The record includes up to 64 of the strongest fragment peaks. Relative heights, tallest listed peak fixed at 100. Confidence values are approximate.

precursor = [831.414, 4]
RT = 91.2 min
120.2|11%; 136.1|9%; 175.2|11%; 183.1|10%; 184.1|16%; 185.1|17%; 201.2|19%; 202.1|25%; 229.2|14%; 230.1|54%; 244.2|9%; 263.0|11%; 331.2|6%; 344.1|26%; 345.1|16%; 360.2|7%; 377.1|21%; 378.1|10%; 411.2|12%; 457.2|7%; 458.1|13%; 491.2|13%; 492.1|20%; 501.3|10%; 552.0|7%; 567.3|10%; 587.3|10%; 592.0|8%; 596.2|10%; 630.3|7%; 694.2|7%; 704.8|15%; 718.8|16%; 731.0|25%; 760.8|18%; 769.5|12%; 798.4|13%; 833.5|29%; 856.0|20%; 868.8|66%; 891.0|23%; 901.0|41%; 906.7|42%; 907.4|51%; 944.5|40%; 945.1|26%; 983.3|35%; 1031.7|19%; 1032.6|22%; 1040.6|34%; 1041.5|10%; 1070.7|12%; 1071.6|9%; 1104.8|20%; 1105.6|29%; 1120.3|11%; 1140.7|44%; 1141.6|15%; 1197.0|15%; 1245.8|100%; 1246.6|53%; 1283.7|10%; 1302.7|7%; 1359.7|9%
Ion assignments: imm. F = 120.2, y1 = 175.2, a2 = 202.1, b2 = 230.1, b3-17 = 360.2, b3 = 377.1, b4 = 492.1, b5-18 = 587.3, y9^2+ = 592.0, y16^3+ = 694.2, y11^2+ = 704.8, y12^2+ = 769.5, y13^2+ or b7 = 833.5, y21^3+ = 868.8, y14^2+ = 891.0, y23^3+ = 944.5, y24^3+ = 983.3, y16^2+ = 1040.6, y18^2+ = 1140.7, y19^2+ = 1197.0, y20^2+ = 1245.8, y22^2+ = 1359.7
Rank 1: NDFDLDLPIAEWLDKEPELHEETLRER
Posterior probability: 99%
Calculated mass: 3321.6154 Da | Explained intensity: 45% | Bonds covered: 14 of 26 | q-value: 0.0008 | Order not shown by the fragments: N1-D2, A10-E11, W12-L13, D14-K15, P17-E18, L19-E26

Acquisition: Digestion of the proteins employed trypsin. These are HCD spectra acquired on Orbitrap Fusion. Fragment masses are of low resolution, good to about 0.5 m/z.